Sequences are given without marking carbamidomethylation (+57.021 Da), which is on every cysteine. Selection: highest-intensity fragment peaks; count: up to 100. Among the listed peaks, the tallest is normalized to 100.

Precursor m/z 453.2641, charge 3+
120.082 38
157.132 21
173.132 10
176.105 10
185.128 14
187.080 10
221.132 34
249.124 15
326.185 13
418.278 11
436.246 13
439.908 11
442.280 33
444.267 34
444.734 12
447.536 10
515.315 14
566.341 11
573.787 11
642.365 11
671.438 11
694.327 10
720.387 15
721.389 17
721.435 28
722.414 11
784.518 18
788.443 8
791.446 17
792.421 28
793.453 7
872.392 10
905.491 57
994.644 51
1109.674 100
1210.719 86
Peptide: FTDPLLTKPVAR
Assignment confidence: 0.90
Theoretical neutral mass: 1356.7765 Da; Share of listed intensity explained: 44%; Backbone bonds with an ion: 4 of 11; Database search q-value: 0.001; Precursor neutral mass: 1356.770 Da
What each peak is:
y4 442.280
y9 994.644
y10 1109.674
y11 1210.719
b2 249.124
a2 221.132
immonium F 120.082

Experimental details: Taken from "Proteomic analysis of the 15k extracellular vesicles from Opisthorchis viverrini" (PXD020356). Organism(s): Opisthorchis viverrini. Experimental condition: material: extracellular vesicles pelleting at 15,000 g (microvesicles); extract: EV cargo (luminal) proteins. Peptides were generated by digestion with trypsin. MS used: TripleTOF 6600.